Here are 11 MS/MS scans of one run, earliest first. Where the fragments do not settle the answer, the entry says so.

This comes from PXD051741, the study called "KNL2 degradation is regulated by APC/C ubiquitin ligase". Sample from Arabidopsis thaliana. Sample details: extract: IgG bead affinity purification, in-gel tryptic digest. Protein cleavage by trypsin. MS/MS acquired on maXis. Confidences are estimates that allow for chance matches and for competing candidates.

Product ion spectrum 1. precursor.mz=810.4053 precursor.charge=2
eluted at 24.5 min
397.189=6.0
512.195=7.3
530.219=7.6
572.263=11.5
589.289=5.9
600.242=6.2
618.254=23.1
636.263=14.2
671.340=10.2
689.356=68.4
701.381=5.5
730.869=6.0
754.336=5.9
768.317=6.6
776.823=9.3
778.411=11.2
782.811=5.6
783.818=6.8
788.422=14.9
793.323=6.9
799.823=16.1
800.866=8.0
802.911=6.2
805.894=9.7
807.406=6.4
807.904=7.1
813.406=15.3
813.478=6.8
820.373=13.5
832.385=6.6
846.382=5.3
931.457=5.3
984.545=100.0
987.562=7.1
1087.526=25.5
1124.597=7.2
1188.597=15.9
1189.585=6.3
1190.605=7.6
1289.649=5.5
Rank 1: ASTATGM[Oxidation]PVVPATASSR
Probability: 0.90
Other candidates: none found
Monoisotopic mass: 1618.7985 Da
Matched intensity: 54%
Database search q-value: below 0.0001
Residues the ladder does not order: A1-A4, G6-M7, P8-V9, P11-R17
Assignments:
397.189=6.0 (?)
512.195=7.3 (?)
530.219=7.6 (?)
572.263=11.5 (b(7)-CH4SO)
589.289=5.9 (?)
600.242=6.2 (?)
618.254=23.1 (b(7)-H2O)
636.263=14.2 (b(7))
671.340=10.2 (y(7)-H2O)
689.356=68.4 (y(7))
701.381=5.5 (?)
730.869=6.0 (?)
754.336=5.9 (?)
768.317=6.6 (?)
776.823=9.3 (?)
778.411=11.2 (?)
782.811=5.6 (?)
783.818=6.8 (?)
788.422=14.9 (y(8))
793.323=6.9 (?)
799.823=16.1 (?)
800.866=8.0 (?)
802.911=6.2 (?)
805.894=9.7 (?)
807.406=6.4 (?)
807.904=7.1 (?)
813.406=15.3 (?)
813.478=6.8 (?)
820.373=13.5 (?)
832.385=6.6 (b(9))
846.382=5.3 (?)
931.457=5.3 (b(10))
984.545=100.0 (y(10))
987.562=7.1 (?)
1087.526=25.5 (?)
1124.597=7.2 (y(12)-CH4SO)
1188.597=15.9 (y(12))
1189.585=6.3 (?)
1190.605=7.6 (?)
1289.649=5.5 (y(13))

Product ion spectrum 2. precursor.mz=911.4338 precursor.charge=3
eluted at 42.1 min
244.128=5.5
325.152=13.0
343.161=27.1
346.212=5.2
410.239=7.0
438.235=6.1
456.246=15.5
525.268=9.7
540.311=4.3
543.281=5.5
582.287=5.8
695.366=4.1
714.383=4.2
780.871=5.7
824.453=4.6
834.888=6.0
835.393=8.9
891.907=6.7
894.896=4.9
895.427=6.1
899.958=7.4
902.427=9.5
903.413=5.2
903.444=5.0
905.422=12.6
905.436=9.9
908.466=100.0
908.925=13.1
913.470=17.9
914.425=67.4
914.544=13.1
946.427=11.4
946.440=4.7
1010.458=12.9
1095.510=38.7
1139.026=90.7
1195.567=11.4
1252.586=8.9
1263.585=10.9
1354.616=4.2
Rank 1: EVNISGLQNEAEDDSKETNDVVAQK
Probability: 0.90
Other candidates: none found
Monoisotopic mass: 2731.2784 Da
Matched intensity: 47%
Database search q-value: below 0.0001
Protein match: K Homology domain-containing protein (AN1_LOCUS3396, A0A654EQR5)
Position in protein: 148-172
Protein's organism: Arabidopsis thaliana
Residues the ladder does not order: E1-V2, G6-L7, N9-V22, A23-K25
Assignments:
244.128=5.5 (?)
325.152=13.0 (b(3)-H2O)
343.161=27.1 (b(3))
346.212=5.2 (y(3))
410.239=7.0 (?)
438.235=6.1 (b(4)-H2O)
456.246=15.5 (b(4))
525.268=9.7 (b(5)-H2O)
540.311=4.3 (?)
543.281=5.5 (b(5))
582.287=5.8 (b(6)-H2O)
695.366=4.1 (b(7)-H2O)
714.383=4.2 (?)
780.871=5.7 (?)
824.453=4.6 (?)
834.888=6.0 (?)
835.393=8.9 (y(23)^3)
891.907=6.7 (?)
894.896=4.9 (?)
895.427=6.1 (?)
899.958=7.4 (?)
902.427=9.5 (?)
903.413=5.2 (?)
903.444=5.0 (?)
905.422=12.6 (?)
905.436=9.9 (prec-H2O^3)
908.466=100.0 (?)
908.925=13.1 (?)
913.470=17.9 (?)
914.425=67.4 (?)
914.544=13.1 (?)
946.427=11.4 (y(17)^2)
946.440=4.7 (?)
1010.458=12.9 (y(18)^2)
1095.510=38.7 (y(20)^2)
1139.026=90.7 (y(21)^2)
1195.567=11.4 (y(22)^2)
1252.586=8.9 (y(23)^2)
1263.585=10.9 (?)
1354.616=4.2 (?)

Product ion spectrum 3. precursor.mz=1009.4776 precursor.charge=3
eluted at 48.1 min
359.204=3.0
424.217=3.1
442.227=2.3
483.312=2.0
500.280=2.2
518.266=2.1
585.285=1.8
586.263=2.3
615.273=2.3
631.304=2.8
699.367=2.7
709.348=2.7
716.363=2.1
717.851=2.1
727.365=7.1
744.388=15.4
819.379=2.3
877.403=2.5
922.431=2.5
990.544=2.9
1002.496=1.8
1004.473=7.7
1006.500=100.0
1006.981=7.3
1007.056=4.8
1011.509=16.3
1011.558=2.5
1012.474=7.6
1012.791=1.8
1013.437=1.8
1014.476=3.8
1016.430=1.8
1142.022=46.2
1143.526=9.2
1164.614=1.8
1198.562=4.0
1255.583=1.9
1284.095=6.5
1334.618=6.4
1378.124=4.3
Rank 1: ASLSTGNIPEM[Oxidation]FDGRPSFTEGSGLEASPR
Probability: 0.90
Other candidates: none found
Monoisotopic mass: 3025.4087 Da
Matched intensity: 34%
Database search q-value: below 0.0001
Residues the ladder does not order: A1-T5, P9-R15, P16-A26, P28-R29
Assignments:
359.204=3.0 (y(3))
424.217=3.1 (?)
442.227=2.3 (b(5)-H2O)
483.312=2.0 (?)
500.280=2.2 (?)
518.266=2.1 (?)
585.285=1.8 (?)
586.263=2.3 (?)
615.273=2.3 (?)
631.304=2.8 (b(7))
699.367=2.7 (?)
709.348=2.7 (?)
716.363=2.1 (?)
717.851=2.1 (y(14)^2)
727.365=7.1 (b(8)-NH3)
744.388=15.4 (b(8))
819.379=2.3 (?)
877.403=2.5 (?)
922.431=2.5 (?)
990.544=2.9 (?)
1002.496=1.8 (?)
1004.473=7.7 (?)
1006.500=100.0 (?)
1006.981=7.3 (?)
1007.056=4.8 (?)
1011.509=16.3 (?)
1011.558=2.5 (?)
1012.474=7.6 (?)
1012.791=1.8 (?)
1013.437=1.8 (?)
1014.476=3.8 (?)
1016.430=1.8 (?)
1142.022=46.2 (y(21)^2)
1143.526=9.2 (?)
1164.614=1.8 (?)
1198.562=4.0 (y(22)^2)
1255.583=1.9 (y(23)^2)
1284.095=6.5 (y(24)^2)
1334.618=6.4 (b(26)^2)
1378.124=4.3 (b(27)^2)

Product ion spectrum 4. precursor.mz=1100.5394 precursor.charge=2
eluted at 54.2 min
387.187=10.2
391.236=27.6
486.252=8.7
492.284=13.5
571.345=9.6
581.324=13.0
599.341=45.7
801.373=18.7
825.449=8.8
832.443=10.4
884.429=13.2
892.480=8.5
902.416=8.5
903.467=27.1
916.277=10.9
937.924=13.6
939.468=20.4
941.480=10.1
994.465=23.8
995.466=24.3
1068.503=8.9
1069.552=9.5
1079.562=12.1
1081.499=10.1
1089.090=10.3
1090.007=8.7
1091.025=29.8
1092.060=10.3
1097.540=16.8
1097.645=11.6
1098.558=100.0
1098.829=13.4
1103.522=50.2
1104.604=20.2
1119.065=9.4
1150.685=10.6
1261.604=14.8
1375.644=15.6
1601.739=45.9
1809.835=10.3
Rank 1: LVISGEPENPM[Oxidation]NPWGATPFK
Probability: 0.90
Other candidates: none found
Monoisotopic mass: 2199.0670 Da
Matched intensity: 42%
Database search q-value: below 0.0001
Residues the ladder does not order: L1-V2, S4-E6, P7-E8, P10-N12, P13-A16, P18-K20
Assignments:
387.187=10.2 (int(ISGE))
391.236=27.6 (y(3))
486.252=8.7 (?)
492.284=13.5 (y(4))
571.345=9.6 (a(6))
581.324=13.0 (b(6)-H2O)
599.341=45.7 (b(6))
801.373=18.7 (y(14)^2)
825.449=8.8 (?)
832.443=10.4 (?)
884.429=13.2 (?)
892.480=8.5 (?)
902.416=8.5 (?)
903.467=27.1 (y(8))
916.277=10.9 (?)
937.924=13.6 (y(17)^2)
939.468=20.4 (b(9))
941.480=10.1 (?)
994.465=23.8 (y(18)^2)
995.466=24.3 (?)
1068.503=8.9 (?)
1069.552=9.5 (?)
1079.562=12.1 (?)
1081.499=10.1 (?)
1089.090=10.3 (?)
1090.007=8.7 (?)
1091.025=29.8 (?)
1092.060=10.3 (?)
1097.540=16.8 (?)
1097.645=11.6 (?)
1098.558=100.0 (?)
1098.829=13.4 (?)
1103.522=50.2 (?)
1104.604=20.2 (?)
1119.065=9.4 (?)
1150.685=10.6 (?)
1261.604=14.8 (y(11))
1375.644=15.6 (y(12))
1601.739=45.9 (y(14))
1809.835=10.3 (b(17))

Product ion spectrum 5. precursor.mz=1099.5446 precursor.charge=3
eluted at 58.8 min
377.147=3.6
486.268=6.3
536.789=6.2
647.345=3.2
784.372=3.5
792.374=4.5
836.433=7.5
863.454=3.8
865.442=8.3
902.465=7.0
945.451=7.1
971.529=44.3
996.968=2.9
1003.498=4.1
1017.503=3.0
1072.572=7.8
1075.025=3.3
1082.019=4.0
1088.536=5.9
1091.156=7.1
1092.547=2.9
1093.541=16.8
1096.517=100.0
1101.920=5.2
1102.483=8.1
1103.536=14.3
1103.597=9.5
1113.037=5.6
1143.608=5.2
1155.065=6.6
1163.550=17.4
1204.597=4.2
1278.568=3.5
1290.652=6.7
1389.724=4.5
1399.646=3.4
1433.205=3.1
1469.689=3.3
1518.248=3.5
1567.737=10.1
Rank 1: HISPLNSIDDFNDVGPSVVM[Oxidation]ATPGGLQSGLSR
Probability: 0.90
Other candidates: none found
Monoisotopic mass: 3295.6143 Da
Matched intensity: 44%
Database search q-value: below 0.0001
Residues the ladder does not order: H1-D10, F11-V14, G15-V18, P23-L26, Q27-S28, G29-L30, S31-R32
Assignments:
377.147=3.6 (int(DFN))
486.268=6.3 (y(10)^2)
536.789=6.2 (y(11)^2)
647.345=3.2 (y(6))
784.372=3.5 (b(14)^2)
792.374=4.5 (?)
836.433=7.5 (?)
863.454=3.8 (?)
865.442=8.3 (y(18)^2)
902.465=7.0 (?)
945.451=7.1 (b(18)-H2O^2)
971.529=44.3 (y(10))
996.968=2.9 (?)
1003.498=4.1 (?)
1017.503=3.0 (?)
1072.572=7.8 (y(11))
1075.025=3.3 (?)
1082.019=4.0 (?)
1088.536=5.9 (?)
1091.156=7.1 (?)
1092.547=2.9 (b(10))
1093.541=16.8 (prec-H2O^3)
1096.517=100.0 (?)
1101.920=5.2 (?)
1102.483=8.1 (?)
1103.536=14.3 (?)
1103.597=9.5 (?)
1113.037=5.6 (b(21)^2)
1143.608=5.2 (y(12))
1155.065=6.6 (?)
1163.550=17.4 (b(22)^2)
1204.597=4.2 (?)
1278.568=3.5 (?)
1290.652=6.7 (y(13))
1389.724=4.5 (y(14))
1399.646=3.4 (?)
1433.205=3.1 (b(28)^2)
1469.689=3.3 (?)
1518.248=3.5 (b(30)^2)
1567.737=10.1 (b(14))

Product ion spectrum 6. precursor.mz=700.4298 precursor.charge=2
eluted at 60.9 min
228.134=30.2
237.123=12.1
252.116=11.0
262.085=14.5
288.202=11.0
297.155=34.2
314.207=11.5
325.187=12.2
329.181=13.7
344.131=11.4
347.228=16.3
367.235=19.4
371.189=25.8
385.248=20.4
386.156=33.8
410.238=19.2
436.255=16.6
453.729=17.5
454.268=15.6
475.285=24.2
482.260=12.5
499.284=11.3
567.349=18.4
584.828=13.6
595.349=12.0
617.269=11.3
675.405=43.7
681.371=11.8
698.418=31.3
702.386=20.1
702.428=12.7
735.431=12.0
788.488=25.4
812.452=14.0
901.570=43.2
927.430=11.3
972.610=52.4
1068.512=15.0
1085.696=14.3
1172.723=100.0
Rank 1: NISLALISLQSLK
Probability: 0.99
Other candidates: none found
Monoisotopic mass: 1398.8446 Da
Matched intensity: 57%
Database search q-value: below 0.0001
Residues the ladder does not order: N1-I2, S8-L9, S11-K13
Assignments:
228.134=30.2 (b(2))
237.123=12.1 (?)
252.116=11.0 (?)
262.085=14.5 (?)
288.202=11.0 (?)
297.155=34.2 (b(3)-H2O)
314.207=11.5 (int(ISL))
325.187=12.2 (?)
329.181=13.7 (int(SLQ))
344.131=11.4 (?)
347.228=16.3 (y(3))
367.235=19.4 (?)
371.189=25.8 (?)
385.248=20.4 (int(ISLA))
386.156=33.8 (?)
410.238=19.2 (b(4)-H2O)
436.255=16.6 (?)
453.729=17.5 (?)
454.268=15.6 (?)
475.285=24.2 (y(4))
482.260=12.5 (b(5)-NH3)
499.284=11.3 (b(5))
567.349=18.4 (?)
584.828=13.6 (?)
595.349=12.0 (b(6)-NH3)
617.269=11.3 (?)
675.405=43.7 (y(6))
681.371=11.8 (?)
698.418=31.3 (?)
702.386=20.1 (?)
702.428=12.7 (?)
735.431=12.0 (?)
788.488=25.4 (y(7))
812.452=14.0 (?)
901.570=43.2 (y(8))
927.430=11.3 (?)
972.610=52.4 (y(9))
1068.512=15.0 (?)
1085.696=14.3 (y(10))
1172.723=100.0 (y(11))

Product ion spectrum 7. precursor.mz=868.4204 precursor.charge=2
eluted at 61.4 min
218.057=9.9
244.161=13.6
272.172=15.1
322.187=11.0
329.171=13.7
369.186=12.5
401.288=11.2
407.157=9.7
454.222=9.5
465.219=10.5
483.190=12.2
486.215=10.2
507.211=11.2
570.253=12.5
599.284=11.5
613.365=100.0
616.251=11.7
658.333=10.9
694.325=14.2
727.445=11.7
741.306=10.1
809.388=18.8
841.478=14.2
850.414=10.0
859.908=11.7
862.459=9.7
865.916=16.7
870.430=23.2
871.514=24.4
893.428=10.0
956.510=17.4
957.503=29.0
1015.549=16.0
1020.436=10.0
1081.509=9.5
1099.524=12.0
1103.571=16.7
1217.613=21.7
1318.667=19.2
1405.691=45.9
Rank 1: GC[Carbamidomethyl]LSTNFDDLPDLIR
Probability: 0.99
Other candidates: none found
Monoisotopic mass: 1734.8247 Da
Matched intensity: 40%
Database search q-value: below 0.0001
Residues the ladder does not order: G1-C2, D9-L10, P11-D12, L13-R15
Assignments:
218.057=9.9 (b(2))
244.161=13.6 (?)
272.172=15.1 (?)
322.187=11.0 (?)
329.171=13.7 (?)
369.186=12.5 (?)
401.288=11.2 (y(3))
407.157=9.7 (?)
454.222=9.5 (?)
465.219=10.5 (?)
483.190=12.2 (?)
486.215=10.2 (?)
507.211=11.2 (?)
570.253=12.5 (?)
599.284=11.5 (?)
613.365=100.0 (y(5))
616.251=11.7 (?)
658.333=10.9 (?)
694.325=14.2 (?)
727.445=11.7 (?)
741.306=10.1 (?)
809.388=18.8 (?)
841.478=14.2 (y(7))
850.414=10.0 (?)
859.908=11.7 (prec-NH3^2)
862.459=9.7 (?)
865.916=16.7 (?)
870.430=23.2 (?)
871.514=24.4 (?)
893.428=10.0 (?)
956.510=17.4 (y(8))
957.503=29.0 (?)
1015.549=16.0 (?)
1020.436=10.0 (?)
1081.509=9.5 (?)
1099.524=12.0 (?)
1103.571=16.7 (y(9))
1217.613=21.7 (y(10))
1318.667=19.2 (y(11))
1405.691=45.9 (y(12))

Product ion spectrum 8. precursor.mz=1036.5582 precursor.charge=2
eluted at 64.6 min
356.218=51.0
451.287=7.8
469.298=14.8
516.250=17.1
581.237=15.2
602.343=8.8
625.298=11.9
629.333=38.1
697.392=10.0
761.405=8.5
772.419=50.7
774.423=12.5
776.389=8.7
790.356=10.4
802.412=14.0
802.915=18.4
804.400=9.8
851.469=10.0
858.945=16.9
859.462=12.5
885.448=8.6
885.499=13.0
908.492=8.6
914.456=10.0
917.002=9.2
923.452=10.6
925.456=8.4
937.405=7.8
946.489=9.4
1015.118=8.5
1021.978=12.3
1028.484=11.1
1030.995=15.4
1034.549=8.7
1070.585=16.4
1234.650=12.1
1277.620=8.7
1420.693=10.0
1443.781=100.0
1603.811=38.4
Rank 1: ELIIC[Carbamidomethyl]PIYANLPSELQAK
Probability: 0.90
Other candidates: none found
Monoisotopic mass: 2071.1024 Da
Matched intensity: 56%
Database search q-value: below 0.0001
Residues the ladder does not order: E1-I3, P6-Y8, A9-N10, P12-K18
Assignments:
356.218=51.0 (b(3))
451.287=7.8 (b(4)-H2O)
469.298=14.8 (b(4))
516.250=17.1 (?)
581.237=15.2 (?)
602.343=8.8 (?)
625.298=11.9 (?)
629.333=38.1 (b(5))
697.392=10.0 (?)
761.405=8.5 (?)
772.419=50.7 (y(7))
774.423=12.5 (?)
776.389=8.7 (?)
790.356=10.4 (?)
802.412=14.0 (y(14)^2)
802.915=18.4 (y(14)^2 M+1)
804.400=9.8 (?)
851.469=10.0 (?)
858.945=16.9 (y(15)^2)
859.462=12.5 (?)
885.448=8.6 (?)
885.499=13.0 (y(8))
908.492=8.6 (?)
914.456=10.0 (?)
917.002=9.2 (?)
923.452=10.6 (?)
925.456=8.4 (?)
937.405=7.8 (?)
946.489=9.4 (?)
1015.118=8.5 (?)
1021.978=12.3 (?)
1028.484=11.1 (?)
1030.995=15.4 (?)
1034.549=8.7 (?)
1070.585=16.4 (y(10))
1234.650=12.1 (?)
1277.620=8.7 (?)
1420.693=10.0 (?)
1443.781=100.0 (y(13))
1603.811=38.4 (y(14))

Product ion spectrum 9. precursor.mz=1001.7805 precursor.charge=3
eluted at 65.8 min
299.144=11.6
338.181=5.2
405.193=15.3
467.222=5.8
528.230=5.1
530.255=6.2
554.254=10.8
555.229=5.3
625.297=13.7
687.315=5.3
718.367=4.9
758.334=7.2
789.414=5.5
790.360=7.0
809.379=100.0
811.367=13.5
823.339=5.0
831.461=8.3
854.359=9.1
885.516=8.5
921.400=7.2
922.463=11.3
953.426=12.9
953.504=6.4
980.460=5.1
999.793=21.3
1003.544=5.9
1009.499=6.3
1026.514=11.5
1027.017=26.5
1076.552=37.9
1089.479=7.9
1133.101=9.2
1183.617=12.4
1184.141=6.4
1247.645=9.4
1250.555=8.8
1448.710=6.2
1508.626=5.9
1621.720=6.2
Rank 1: TLIDEDVDDAYEELNDGSSLPSASEYR
Probability: 0.90
Other candidates: none found
Monoisotopic mass: 3002.3153 Da
Matched intensity: 41%
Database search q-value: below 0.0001
Residues the ladder does not order: T1-D6, V7-Y11, N15-S18, P21-S22, Y26-R27
Assignments:
299.144=11.6 (?)
338.181=5.2 (y(2))
405.193=15.3 (y(7)^2)
467.222=5.8 (y(3))
528.230=5.1 (?)
530.255=6.2 (?)
554.254=10.8 (y(4))
555.229=5.3 (?)
625.297=13.7 (y(5))
687.315=5.3 (b(6))
718.367=4.9 (?)
758.334=7.2 (?)
789.414=5.5 (?)
790.360=7.0 (?)
809.379=100.0 (y(7))
811.367=13.5 (?)
823.339=5.0 (?)
831.461=8.3 (?)
854.359=9.1 (?)
885.516=8.5 (?)
921.400=7.2 (?)
922.463=11.3 (y(8))
953.426=12.9 (?)
953.504=6.4 (?)
980.460=5.1 (?)
999.793=21.3 (?)
1003.544=5.9 (?)
1009.499=6.3 (y(9))
1026.514=11.5 (?)
1027.017=26.5 (?)
1076.552=37.9 (?)
1089.479=7.9 (?)
1133.101=9.2 (?)
1183.617=12.4 (?)
1184.141=6.4 (?)
1247.645=9.4 (?)
1250.555=8.8 (b(11))
1448.710=6.2 (?)
1508.626=5.9 (b(13))
1621.720=6.2 (b(14))

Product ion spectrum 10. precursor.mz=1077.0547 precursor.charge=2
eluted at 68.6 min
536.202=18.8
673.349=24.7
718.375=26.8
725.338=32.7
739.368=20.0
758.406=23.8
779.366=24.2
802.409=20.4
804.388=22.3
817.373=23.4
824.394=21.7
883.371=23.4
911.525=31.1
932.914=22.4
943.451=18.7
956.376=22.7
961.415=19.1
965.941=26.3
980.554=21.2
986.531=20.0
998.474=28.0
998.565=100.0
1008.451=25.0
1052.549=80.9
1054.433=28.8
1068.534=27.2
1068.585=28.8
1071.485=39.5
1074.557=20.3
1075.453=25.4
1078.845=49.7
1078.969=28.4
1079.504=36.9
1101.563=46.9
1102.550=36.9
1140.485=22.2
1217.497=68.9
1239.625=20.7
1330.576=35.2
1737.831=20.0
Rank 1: VPGYSGLGAIADPGSFFTQIR
Probability: 0.60
Other candidates: none found
Assignments:
536.202=18.8 (?)
673.349=24.7 (?)
718.375=26.8 (?)
725.338=32.7 (?)
739.368=20.0 (?)
758.406=23.8 (?)
779.366=24.2 (?)
802.409=20.4 (b(9))
804.388=22.3 (?)
817.373=23.4 (?)
824.394=21.7 (?)
883.371=23.4 (?)
911.525=31.1 (?)
932.914=22.4 (?)
943.451=18.7 (?)
956.376=22.7 (?)
961.415=19.1 (?)
965.941=26.3 (?)
980.554=21.2 (?)
986.531=20.0 (b(11))
998.474=28.0 (?)
998.565=100.0 (?)
1008.451=25.0 (?)
1052.549=80.9 (y(9))
1054.433=28.8 (?)
1068.534=27.2 (prec-NH3^2)
1068.585=28.8 (?)
1071.485=39.5 (?)
1074.557=20.3 (?)
1075.453=25.4 (?)
1078.845=49.7 (?)
1078.969=28.4 (?)
1079.504=36.9 (?)
1101.563=46.9 (b(12))
1102.550=36.9 (?)
1140.485=22.2 (?)
1217.497=68.9 (?)
1239.625=20.7 (?)
1330.576=35.2 (?)
1737.831=20.0 (b(18))

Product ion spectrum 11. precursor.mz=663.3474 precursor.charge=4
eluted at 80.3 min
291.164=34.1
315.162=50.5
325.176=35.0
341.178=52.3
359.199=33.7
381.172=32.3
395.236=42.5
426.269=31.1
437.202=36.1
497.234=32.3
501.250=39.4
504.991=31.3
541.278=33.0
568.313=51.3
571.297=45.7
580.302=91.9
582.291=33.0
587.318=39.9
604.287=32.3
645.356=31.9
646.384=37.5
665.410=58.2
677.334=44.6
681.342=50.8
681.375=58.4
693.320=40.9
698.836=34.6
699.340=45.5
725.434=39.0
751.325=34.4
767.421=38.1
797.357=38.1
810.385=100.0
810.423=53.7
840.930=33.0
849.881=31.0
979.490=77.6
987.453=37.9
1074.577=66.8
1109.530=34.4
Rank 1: SLQGTVLEIAIESISEAVETPGHNR
Probability: 0.60
Other candidates: none found
Assignments:
291.164=34.1 (?)
315.162=50.5 (?)
325.176=35.0 (?)
341.178=52.3 (y(6)^2)
359.199=33.7 (?)
381.172=32.3 (?)
395.236=42.5 (?)
426.269=31.1 (?)
437.202=36.1 (?)
497.234=32.3 (?)
501.250=39.4 (?)
504.991=31.3 (?)
541.278=33.0 (?)
568.313=51.3 (b(6)-H2O)
571.297=45.7 (?)
580.302=91.9 (y(5))
582.291=33.0 (?)
587.318=39.9 (?)
604.287=32.3 (?)
645.356=31.9 (?)
646.384=37.5 (?)
665.410=58.2 (?)
677.334=44.6 (?)
681.342=50.8 (y(6))
681.375=58.4 (?)
693.320=40.9 (?)
698.836=34.6 (y(13)^2)
699.340=45.5 (y(13)^2 M+1)
725.434=39.0 (?)
751.325=34.4 (?)
767.421=38.1 (?)
797.357=38.1 (?)
810.385=100.0 (y(7))
810.423=53.7 (b(8)-H2O)
840.930=33.0 (?)
849.881=31.0 (?)
979.490=77.6 (?)
987.453=37.9 (?)
1074.577=66.8 (?)
1109.530=34.4 (y(10))